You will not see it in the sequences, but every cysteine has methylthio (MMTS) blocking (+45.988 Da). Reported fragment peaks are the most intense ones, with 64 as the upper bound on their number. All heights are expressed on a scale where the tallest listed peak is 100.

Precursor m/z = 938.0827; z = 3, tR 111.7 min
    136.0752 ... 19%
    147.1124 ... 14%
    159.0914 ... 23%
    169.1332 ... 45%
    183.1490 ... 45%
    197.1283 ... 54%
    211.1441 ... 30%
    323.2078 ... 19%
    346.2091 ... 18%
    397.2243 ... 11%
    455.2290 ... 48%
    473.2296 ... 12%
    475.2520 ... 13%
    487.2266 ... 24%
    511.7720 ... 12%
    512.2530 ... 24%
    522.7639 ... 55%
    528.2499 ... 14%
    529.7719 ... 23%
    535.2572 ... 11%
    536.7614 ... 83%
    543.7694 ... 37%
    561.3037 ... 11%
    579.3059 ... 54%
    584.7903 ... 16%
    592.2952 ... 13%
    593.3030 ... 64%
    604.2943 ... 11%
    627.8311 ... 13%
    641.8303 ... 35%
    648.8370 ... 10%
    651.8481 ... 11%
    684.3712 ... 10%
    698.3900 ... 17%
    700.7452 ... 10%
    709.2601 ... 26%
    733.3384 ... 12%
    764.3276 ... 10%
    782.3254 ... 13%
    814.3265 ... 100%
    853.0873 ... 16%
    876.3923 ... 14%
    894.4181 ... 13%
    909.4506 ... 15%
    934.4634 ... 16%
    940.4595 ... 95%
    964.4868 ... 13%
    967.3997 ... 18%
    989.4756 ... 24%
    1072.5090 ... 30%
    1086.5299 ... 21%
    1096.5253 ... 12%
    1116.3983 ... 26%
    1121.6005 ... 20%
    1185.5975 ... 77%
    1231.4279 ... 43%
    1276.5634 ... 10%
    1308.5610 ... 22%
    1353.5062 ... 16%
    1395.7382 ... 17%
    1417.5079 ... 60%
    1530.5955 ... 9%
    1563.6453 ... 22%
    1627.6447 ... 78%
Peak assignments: y1 +K = 147.11, y3 +AQ = 346.21, y4 +E = 475.25, y5 +E = 604.29, y6 +E = 733.34, y8 +SM(ox) = 967.40, y9 +C = 1116.40, y10 +D = 1231.43, y11 +W = 1417.51, y11 2+ = 709.26, y12 +I = 1530.60, y13 +P = 1627.64, y13 2+ = 814.33, y21 2+ = 1308.56, b2 +VP = 197.13, b8 = 909.45, b8 2+ = 455.23, b9 +Y = 1072.51, b9 2+ = 536.76, b10 +L = 1185.60, b10 2+ = 593.30, b11 2+ +P = 641.83, b12 +I = 1395.74, y11-CH4SO = 1353.51, y11-NH3 2+ = 700.75, y13-CH4SO = 1563.65, y13-CH4SO 2+ = 782.33, y21-CH4SO 2+ = 1276.56, b9-NH3 2+ = 528.25, b10-CH4SO = 1121.60, b10-NH3 2+ = 584.79, a2 = 169.13, internal LP-CO = 183.15, internal LP = 211.14, internal PPK = 323.21, internal PIW = 397.22, internal PIWD = 512.25, internal PENM(ox)YL = 764.33, imm(Y) = 136.08, imm(W) = 159.09
Suggested sequence: VPPKPENM(ox)YLPIWDCSM(ox)EEEAQK
ID confidence: 99%
Modified residues: oxidation on M8 and oxidation on M17; Calculated mass: 2811.2264 Da; Mass error: -0.0 ppm; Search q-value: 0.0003; Taxon: Heligmosomoides polygyrus; Neutral mass: 2811.226 Da; Order not shown by the fragments: V1-P2, P3-M8, S16-M17, A21-Q22

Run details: In terms of species, the sample is from Heligmosomoides polygyrus bakeri. Proteins were cut into peptides with trypsin. Which instrument? LTQ Orbitrap Elite.